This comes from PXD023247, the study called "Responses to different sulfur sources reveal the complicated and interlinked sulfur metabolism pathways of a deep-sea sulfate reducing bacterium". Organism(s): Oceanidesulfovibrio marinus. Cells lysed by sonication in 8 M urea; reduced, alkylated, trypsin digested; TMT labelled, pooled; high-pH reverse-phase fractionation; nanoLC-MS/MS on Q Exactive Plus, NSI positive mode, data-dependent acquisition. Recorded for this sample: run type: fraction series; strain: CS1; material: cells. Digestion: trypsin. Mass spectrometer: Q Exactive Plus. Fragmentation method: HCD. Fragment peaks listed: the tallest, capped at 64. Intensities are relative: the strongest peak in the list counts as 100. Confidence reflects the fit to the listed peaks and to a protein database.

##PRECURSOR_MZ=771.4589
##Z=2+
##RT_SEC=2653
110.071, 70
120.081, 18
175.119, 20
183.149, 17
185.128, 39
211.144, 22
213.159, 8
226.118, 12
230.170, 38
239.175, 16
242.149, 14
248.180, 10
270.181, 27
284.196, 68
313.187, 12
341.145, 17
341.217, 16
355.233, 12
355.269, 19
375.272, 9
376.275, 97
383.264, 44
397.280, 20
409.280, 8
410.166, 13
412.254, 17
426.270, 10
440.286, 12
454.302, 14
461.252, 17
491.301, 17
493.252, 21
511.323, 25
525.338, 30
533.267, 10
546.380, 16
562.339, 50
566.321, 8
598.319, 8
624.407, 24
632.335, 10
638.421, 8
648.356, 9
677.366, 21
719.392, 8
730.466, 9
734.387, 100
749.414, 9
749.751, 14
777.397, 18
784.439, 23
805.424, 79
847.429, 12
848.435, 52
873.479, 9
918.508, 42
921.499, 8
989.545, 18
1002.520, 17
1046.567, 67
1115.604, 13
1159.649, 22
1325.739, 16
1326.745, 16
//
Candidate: IAVVLGALAGDADK(+229.16)
Match confidence: secure
Formula: C66[13C]4H121N16[15N]O21 | Mass error: +0.3 ppm | Matched intensity: 55% | Cleavages seen: 12 of 13 | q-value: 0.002
Annotated peaks:
- 376.275: y1
- 491.301: y2
- 562.339: y3
- 677.366: y4
- 734.387: y5
- 805.424: y6
- 918.508: y7
- 989.545: y8
- 1046.567: y9
- 1159.649: y10
- 185.128: b2
- 284.196: b3
- 383.264: b4
- 624.407: b7
- 355.269: a4
- 213.159: internal-VL
- 242.149: internal-LGA
- 270.181: internal-AVV
- 313.187: internal-GALA
- 341.217: internal-VLGA
- 355.233: internal-LGAL
- 230.170: tag ion